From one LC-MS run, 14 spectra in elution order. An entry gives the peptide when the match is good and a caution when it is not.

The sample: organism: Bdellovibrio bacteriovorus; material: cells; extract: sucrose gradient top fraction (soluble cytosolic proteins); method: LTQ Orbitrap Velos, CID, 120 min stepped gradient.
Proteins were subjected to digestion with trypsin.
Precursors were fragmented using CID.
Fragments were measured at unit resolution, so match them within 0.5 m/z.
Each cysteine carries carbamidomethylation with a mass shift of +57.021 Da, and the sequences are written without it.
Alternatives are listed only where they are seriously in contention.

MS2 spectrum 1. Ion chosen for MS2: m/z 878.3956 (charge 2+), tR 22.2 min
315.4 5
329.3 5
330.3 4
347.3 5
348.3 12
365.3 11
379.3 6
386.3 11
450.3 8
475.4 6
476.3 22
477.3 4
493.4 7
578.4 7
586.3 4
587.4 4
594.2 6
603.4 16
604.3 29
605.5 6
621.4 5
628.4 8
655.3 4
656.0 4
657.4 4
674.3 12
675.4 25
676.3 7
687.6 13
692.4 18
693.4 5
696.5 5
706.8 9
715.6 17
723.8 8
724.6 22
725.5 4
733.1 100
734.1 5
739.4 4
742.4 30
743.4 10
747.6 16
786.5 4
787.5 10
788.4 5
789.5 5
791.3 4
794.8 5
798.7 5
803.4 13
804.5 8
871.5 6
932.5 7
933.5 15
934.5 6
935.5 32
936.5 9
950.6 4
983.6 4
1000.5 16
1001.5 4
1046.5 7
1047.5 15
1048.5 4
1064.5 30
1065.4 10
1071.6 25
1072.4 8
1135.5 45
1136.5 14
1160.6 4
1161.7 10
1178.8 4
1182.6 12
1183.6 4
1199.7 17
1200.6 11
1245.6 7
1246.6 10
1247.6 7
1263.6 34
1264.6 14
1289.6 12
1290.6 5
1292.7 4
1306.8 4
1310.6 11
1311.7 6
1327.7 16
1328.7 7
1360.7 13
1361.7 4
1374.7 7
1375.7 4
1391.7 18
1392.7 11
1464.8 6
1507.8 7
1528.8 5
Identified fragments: 1135.5 y10, 1263.6 y11, 935.5 y8, 1064.5 y9, 604.3 b5-NH3, 675.4 b6-NH3, 476.3 b4-NH3, 1391.7 y12, 692.4 y6 or b6, 603.4 b5-H2O, 1047.5 b9-NH3 or y9-NH3, 933.5 b8-NH3, 1136.5 y10 13C, 1264.6 y11 13C, 803.4 b7-H2O, 1360.7 b12-NH3, 1289.6 b11-NH3, 674.3 y6-H2O or b6-H2O, 348.3 b3-NH3, 365.3 b3, 1392.7 y12 13C, 1246.6 y11-NH3, 1065.4 y9 13C, 936.5 y8 13C, 450.3 y4, 1247.6 y11-NH3 13C, 493.4 b4, 1245.6 y11-H2O, 578.4 y5, 676.3 b6-NH3 13C, 1374.7 y12-NH3, 932.5 b8-H2O, 605.5 b5-NH3 13C, 934.5 b8-NH3 13C, 475.4 b4-H2O, 379.3 y3, 1528.8 y13, 1290.6 b11-NH3 13C, 347.3 b3-H2O, 696.5 y12(2+), 621.4 b5, 950.6 b8, 477.3 b4-NH3 13C, 1160.6 b10-H2O, 1361.7 b12-NH3 13C, 1375.7 y12-NH3 13C
Assignment: QVHQQAEENNQAM[+15.9949]GR (99%)

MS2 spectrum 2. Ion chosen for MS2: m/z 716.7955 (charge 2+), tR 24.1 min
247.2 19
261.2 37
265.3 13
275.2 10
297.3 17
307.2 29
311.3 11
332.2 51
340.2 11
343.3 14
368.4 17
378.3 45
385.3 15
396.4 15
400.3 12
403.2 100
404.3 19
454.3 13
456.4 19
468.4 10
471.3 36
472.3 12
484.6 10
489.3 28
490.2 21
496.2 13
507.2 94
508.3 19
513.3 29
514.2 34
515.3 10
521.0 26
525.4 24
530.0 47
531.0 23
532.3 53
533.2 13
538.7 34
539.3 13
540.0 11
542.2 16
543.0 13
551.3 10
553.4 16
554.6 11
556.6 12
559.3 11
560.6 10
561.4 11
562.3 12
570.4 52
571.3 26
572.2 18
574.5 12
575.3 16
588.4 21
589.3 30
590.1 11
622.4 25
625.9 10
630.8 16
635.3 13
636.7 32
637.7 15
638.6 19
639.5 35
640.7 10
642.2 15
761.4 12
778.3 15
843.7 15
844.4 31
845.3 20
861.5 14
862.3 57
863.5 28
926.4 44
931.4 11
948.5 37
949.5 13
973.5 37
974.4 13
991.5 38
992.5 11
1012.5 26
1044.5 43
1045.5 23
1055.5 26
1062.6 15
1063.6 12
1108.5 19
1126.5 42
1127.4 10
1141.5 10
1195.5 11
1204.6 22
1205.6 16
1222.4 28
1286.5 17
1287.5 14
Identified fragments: 403.2 b3-H2O, 507.2 y4 or y8(2+), 378.3 y3, 926.4 b7, 1126.5 b9, 307.2 y2, 489.3 y4-H2O, 1012.5 y8, 1055.5 b8, 622.4 y5, 508.3 b4, 1108.5 b9-H2O, 1286.5 b10, 778.3 y6, 1287.5 b10 13C, 761.4 y6-NH3, 1127.4 b9 13C, 275.2 b2-H2O
Assignment: EYQSM[+15.9949]RDEACK (99%)

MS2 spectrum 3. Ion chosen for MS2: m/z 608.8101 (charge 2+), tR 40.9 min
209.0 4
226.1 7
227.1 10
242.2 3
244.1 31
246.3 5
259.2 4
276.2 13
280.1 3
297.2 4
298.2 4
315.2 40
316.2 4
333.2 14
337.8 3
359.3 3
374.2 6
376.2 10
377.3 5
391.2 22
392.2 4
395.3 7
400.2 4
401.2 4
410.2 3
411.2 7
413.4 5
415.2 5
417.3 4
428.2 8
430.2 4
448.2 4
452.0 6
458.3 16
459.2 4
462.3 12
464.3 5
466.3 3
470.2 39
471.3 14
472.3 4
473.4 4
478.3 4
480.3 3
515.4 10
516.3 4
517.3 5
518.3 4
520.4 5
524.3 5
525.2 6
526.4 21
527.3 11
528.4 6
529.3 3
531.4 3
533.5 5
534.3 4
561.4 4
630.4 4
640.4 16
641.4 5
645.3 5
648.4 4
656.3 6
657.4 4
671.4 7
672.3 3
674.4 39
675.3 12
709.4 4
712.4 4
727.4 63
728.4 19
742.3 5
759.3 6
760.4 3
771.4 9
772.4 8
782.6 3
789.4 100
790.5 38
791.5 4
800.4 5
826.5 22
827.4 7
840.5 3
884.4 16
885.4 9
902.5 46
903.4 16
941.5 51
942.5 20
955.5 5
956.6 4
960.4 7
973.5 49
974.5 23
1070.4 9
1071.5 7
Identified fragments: 727.4 y7, 941.5 y9, 315.2 y3-H2O, 470.2 y4, 391.2 b3, 826.5 y8, 526.4 y10-H2O(2+), 942.5 y9 13C, 728.4 y7 13C, 640.4 y6, 884.4 b8, 471.3 y4 13C, 333.2 y3, 276.2 b2 or y2, 462.3 a4, 885.4 b8 13C, 827.4 y8 13C, 374.2 b3-NH3, 641.4 y6 13C, 392.2 b3 13C, 630.4 b6-H2O, 709.4 y7-H2O, 648.4 b6
Assignment: FQDVSAVHGTR (90%)

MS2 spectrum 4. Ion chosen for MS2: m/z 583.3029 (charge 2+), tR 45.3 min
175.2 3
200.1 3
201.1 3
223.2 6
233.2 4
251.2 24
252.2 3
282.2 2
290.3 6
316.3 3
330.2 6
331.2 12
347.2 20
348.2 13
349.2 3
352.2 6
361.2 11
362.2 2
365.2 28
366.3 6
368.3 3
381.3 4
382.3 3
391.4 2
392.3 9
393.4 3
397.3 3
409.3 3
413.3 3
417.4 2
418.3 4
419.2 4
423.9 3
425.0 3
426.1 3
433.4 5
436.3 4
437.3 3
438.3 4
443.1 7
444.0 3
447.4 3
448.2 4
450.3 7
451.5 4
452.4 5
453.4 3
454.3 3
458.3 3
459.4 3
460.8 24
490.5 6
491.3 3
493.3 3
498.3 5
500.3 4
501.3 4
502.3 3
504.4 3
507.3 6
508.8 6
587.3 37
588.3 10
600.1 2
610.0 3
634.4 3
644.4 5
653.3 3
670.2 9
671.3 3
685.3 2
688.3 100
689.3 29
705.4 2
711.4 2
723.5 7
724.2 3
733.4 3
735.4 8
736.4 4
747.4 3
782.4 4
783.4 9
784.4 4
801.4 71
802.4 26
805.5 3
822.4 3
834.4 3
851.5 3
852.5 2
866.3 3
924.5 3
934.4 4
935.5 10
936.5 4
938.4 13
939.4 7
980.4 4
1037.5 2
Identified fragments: 688.3 y6, 801.4 y7, 587.3 y5, 689.3 y6 13C, 365.2 b3, 802.4 y7 13C, 460.8 y8-H2O(2+), 347.2 b3-H2O, 938.4 y8, 361.2 y3, 588.3 y5 13C, 783.4 y7-H2O, 392.3 y7-H2O(2+), 939.4 y8 13C, 450.3 a4, 366.3 b3 13C, 200.1 a2, 175.2 y1, 362.2 y3 13C
Assignment: NLHLTPEGER (95%)

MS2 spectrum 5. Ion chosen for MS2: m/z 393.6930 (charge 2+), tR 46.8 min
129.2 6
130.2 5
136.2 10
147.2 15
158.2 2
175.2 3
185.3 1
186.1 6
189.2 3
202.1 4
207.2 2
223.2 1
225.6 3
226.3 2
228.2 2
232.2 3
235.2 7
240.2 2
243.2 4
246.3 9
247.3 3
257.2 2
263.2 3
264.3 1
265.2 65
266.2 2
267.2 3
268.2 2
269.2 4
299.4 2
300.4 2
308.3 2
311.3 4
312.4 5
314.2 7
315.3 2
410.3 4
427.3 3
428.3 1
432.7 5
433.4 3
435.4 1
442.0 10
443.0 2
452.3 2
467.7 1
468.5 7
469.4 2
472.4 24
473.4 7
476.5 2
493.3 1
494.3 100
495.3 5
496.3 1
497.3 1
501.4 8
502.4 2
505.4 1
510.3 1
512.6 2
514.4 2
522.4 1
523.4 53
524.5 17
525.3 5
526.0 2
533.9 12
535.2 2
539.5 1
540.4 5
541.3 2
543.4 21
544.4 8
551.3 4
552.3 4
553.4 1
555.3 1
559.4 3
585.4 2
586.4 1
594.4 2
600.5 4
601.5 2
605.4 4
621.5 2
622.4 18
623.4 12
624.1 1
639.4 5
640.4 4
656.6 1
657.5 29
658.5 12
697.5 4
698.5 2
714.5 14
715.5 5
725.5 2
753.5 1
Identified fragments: no assignments
Assignment: none found

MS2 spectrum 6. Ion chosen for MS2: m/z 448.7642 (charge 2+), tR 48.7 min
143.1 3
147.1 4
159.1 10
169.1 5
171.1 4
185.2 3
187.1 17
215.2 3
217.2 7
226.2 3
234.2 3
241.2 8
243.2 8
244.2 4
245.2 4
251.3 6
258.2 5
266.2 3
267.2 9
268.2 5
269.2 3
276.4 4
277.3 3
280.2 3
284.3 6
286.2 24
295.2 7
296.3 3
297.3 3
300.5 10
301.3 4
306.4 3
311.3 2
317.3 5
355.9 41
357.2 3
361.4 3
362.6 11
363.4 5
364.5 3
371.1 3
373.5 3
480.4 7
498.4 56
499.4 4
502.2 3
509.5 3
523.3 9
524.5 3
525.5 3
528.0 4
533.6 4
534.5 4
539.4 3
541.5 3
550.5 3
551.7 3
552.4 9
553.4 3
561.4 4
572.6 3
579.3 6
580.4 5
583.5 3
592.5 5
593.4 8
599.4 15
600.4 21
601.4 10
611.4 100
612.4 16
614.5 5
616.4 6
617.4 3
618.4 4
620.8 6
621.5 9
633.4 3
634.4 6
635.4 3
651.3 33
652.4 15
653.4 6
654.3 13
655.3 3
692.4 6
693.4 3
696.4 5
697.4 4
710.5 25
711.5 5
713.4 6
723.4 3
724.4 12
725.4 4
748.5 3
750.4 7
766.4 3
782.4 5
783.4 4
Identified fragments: 611.4 y5, 498.4 y4, 355.9 y6(2+), 710.5 y6, 286.2 b3, 187.1 b2, 612.4 y5 13C, 159.1 a2, 267.2 y2-NH3, 593.4 y5-H2O, 750.4 b7, 480.4 y4-H2O, 284.3 y2, 258.2 a3, 711.5 y6 13C, 169.1 b2-H2O, 499.4 y4 13C, 147.1 y1, 266.2 y2-H2O
Assignment: DAVITLHK (70%)

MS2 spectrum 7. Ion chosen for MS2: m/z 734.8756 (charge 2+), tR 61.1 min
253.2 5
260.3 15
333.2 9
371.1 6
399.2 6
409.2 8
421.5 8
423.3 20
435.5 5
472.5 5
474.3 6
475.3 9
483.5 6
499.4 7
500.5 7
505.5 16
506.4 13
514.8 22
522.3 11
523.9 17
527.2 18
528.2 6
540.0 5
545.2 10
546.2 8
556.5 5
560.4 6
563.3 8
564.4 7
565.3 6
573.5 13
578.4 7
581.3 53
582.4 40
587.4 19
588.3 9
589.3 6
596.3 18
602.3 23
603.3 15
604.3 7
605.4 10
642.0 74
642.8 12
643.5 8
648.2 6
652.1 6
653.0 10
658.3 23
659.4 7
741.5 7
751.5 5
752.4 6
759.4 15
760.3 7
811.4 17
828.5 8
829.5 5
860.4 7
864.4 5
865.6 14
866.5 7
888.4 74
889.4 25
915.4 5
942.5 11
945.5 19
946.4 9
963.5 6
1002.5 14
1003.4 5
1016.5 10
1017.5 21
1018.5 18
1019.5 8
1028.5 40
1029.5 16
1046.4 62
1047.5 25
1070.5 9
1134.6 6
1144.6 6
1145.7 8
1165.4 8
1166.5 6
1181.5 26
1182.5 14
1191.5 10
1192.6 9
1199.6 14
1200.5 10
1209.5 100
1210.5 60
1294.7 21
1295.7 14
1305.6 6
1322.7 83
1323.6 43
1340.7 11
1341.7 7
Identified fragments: 1209.5 b10, 1322.7 b11, 888.4 b7, 1046.4 b9, 1210.5 b10 13C, 581.3 y5, 1323.6 b11 13C, 1028.5 b9-H2O, 1181.5 y10-H2O or a10, 1047.5 b9 13C, 889.4 b7 13C, 658.3 b5, 1294.7 a11, 423.3 y3, 945.5 b8, 527.2 b4, 523.9 b9(2+), 811.4 y7, 1029.5 b9-H2O 13C, 260.3 y2, 759.4 b6, 1199.6 y10, 942.5 y8, 1200.5 y10 13C, 1191.5 b10-H2O, 605.4 b10(2+), 1192.6 b10-H2O 13C, 1070.5 y9, 946.4 b8 13C, 563.3 y5-H2O, 659.4 b5 13C, 760.3 b6 13C, 860.4 a7, 499.4 a4, 528.2 b4 13C, 1305.6 b11-NH3, 399.2 b3, 253.2 b2-NH3
Assignment: LREQMTEGTYLK (99%)

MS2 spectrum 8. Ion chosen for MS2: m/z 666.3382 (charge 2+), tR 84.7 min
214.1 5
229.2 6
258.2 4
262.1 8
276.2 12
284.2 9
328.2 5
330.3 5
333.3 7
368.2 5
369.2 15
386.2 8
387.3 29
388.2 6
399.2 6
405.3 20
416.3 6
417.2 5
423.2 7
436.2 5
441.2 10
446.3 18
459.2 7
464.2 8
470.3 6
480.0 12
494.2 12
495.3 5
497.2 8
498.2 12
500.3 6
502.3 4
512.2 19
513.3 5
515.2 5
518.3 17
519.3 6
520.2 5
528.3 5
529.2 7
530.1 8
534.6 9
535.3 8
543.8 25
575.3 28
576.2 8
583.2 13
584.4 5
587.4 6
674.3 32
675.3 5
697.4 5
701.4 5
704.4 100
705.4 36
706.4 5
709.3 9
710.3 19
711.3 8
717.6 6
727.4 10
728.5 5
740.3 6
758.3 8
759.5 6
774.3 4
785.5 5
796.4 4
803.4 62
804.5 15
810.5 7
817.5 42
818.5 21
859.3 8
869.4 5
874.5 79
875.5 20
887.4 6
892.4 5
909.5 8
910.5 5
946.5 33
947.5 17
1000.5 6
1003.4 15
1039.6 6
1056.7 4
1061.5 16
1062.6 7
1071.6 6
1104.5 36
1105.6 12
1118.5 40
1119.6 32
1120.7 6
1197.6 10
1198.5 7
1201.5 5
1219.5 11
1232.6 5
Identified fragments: no assignments
Assignment: no peptide assigned

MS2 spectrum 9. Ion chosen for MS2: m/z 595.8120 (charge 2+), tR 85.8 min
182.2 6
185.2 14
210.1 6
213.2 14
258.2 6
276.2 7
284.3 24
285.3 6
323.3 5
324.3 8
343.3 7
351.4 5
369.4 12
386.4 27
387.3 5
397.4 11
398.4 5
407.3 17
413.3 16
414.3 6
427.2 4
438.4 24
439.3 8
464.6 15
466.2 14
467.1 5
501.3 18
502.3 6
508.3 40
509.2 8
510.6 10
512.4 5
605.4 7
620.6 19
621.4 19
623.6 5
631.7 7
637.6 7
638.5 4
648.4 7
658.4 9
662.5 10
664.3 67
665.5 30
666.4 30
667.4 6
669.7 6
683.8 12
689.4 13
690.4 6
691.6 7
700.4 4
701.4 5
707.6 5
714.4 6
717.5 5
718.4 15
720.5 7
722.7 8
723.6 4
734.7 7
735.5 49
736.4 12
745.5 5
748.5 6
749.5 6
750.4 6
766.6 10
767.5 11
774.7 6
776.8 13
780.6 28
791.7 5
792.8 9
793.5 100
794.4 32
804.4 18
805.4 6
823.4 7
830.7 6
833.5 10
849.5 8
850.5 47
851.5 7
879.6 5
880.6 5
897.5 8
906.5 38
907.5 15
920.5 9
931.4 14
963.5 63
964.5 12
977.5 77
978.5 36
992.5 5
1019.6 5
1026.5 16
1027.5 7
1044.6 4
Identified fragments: 963.5 y8, 735.5 y6, 850.5 y7, 508.3 y4, 666.4 b6-NH3, 438.4 b4-H2O, 621.4 y5, 407.3 y3, 1026.5 b9-H2O, 718.4 y6-NH3, 736.4 y6 13C, 964.5 y8 13C, 767.5 b7-NH3, 766.6 b7-H2O, 833.5 y7-NH3, 897.5 b8-H2O, 324.3 b3-NH3, 509.2 y4 13C, 851.5 y7 13C, 276.2 y2, 210.1 b2-H2O, 258.2 y2-H2O, 667.4 b6-NH3 13C, 717.5 y6-H2O, 323.3 b3-H2O
Assignment: QVLDNLTMEK (90%)

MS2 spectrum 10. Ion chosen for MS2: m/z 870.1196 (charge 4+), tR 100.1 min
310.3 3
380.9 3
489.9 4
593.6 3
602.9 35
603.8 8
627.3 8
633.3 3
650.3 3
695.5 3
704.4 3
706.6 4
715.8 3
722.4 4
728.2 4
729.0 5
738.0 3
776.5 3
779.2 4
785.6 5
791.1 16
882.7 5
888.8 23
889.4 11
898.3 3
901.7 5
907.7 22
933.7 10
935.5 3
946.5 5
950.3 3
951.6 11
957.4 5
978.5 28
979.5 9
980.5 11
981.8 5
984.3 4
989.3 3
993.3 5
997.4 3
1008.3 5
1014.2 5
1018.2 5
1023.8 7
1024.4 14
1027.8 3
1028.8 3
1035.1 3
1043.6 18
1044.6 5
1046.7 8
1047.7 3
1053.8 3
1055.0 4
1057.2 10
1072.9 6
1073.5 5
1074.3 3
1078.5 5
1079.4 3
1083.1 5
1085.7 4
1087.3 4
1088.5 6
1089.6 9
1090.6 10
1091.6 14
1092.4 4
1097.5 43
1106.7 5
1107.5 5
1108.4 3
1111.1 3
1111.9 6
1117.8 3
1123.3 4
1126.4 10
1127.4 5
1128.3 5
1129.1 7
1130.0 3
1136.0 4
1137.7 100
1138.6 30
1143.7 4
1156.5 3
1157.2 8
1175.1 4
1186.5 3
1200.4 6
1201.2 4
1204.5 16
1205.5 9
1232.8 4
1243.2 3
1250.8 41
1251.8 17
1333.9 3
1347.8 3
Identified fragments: 1137.7 b19(2+), 1097.5 y27(3+), 1250.8 b21(2+), 602.9 y10(2+), 978.5 y8, 888.8 b22(3+), 907.7 b23(3+), 791.1 b20(3+), 1204.5 y10, 980.5 b25(3+), 1126.4 y28(3+) or y18-H2O(2+), 1057.2 b27(3+), 979.5 y8 13C, 1205.5 y10 13C, 627.3 y5, 310.3 y2
Assignment: TSGYSLDEIQNHHHSMFCEPEYGMSTEYK (90%)

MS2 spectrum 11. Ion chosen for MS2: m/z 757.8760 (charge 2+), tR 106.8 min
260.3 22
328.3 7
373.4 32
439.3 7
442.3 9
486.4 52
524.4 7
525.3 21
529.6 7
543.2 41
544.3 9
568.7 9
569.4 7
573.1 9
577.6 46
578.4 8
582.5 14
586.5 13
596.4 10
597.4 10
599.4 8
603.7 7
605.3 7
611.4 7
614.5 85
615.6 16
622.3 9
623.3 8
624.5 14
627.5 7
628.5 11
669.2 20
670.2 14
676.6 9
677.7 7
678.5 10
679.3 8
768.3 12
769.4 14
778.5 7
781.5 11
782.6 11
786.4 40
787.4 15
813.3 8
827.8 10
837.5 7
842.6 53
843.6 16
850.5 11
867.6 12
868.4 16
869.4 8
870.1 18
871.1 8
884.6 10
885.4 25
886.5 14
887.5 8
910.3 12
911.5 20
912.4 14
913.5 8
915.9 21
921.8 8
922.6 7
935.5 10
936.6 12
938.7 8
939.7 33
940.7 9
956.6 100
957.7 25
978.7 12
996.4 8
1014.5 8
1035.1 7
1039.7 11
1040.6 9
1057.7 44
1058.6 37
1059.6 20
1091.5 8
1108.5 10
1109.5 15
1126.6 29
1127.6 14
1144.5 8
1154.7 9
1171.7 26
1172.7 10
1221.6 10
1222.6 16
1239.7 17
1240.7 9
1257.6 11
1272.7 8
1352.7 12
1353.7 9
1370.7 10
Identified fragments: no assignments
Assignment: none found

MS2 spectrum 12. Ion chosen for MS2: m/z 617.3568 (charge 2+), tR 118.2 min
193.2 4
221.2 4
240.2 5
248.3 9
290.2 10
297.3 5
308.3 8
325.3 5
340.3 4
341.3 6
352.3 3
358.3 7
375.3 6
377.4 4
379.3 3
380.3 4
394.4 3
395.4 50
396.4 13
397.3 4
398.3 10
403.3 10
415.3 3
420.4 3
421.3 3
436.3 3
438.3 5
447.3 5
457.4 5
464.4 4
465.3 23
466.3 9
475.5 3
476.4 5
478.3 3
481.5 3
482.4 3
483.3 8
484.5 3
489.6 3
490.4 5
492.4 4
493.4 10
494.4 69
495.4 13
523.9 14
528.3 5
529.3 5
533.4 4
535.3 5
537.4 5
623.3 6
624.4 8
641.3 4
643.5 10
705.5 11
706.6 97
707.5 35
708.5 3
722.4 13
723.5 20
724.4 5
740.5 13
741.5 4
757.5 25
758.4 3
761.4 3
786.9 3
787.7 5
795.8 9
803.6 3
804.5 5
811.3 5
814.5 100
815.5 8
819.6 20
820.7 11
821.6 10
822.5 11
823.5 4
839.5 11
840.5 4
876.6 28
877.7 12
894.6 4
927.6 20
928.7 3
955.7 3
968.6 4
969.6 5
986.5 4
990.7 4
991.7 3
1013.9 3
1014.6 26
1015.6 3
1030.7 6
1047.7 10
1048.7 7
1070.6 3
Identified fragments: no assignments
Assignment: unassigned

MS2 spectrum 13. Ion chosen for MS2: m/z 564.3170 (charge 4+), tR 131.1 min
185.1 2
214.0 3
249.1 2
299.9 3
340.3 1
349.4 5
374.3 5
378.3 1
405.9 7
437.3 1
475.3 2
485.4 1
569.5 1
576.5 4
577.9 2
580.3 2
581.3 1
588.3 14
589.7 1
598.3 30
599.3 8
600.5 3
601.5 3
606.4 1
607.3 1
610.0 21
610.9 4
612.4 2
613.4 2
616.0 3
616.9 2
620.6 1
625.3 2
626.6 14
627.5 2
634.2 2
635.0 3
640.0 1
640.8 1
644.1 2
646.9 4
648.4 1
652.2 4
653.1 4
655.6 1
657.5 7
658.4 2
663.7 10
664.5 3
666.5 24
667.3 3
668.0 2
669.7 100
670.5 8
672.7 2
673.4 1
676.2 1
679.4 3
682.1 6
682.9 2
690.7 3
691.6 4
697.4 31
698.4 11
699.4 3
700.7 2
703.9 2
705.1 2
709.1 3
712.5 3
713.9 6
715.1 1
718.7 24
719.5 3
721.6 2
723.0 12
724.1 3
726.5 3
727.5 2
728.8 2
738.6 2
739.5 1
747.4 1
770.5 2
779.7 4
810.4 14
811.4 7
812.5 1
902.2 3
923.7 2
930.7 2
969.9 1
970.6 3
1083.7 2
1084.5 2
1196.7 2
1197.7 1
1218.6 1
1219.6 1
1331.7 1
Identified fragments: no assignments
Assignment: no confident match

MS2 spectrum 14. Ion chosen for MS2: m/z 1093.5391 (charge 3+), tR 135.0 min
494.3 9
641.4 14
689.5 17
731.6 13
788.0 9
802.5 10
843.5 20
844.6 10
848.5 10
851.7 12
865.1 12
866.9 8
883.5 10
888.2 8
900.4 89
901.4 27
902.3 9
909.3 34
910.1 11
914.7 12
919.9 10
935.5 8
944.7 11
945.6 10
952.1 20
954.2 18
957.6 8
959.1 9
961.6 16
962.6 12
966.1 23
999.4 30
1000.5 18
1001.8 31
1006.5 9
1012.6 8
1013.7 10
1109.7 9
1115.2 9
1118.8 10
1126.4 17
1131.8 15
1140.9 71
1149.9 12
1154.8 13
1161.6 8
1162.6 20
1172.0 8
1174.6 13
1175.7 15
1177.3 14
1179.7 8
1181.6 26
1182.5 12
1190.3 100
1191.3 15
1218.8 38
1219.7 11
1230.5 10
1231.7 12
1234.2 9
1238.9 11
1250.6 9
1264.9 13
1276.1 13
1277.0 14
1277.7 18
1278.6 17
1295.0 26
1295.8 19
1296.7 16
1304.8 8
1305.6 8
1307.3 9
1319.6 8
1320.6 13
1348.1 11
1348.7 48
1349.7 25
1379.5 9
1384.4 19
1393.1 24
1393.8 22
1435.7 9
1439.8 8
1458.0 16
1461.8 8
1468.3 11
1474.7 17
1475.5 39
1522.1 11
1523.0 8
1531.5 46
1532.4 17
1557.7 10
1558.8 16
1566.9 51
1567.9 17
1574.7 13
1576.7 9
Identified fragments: no assignments
Assignment: not identified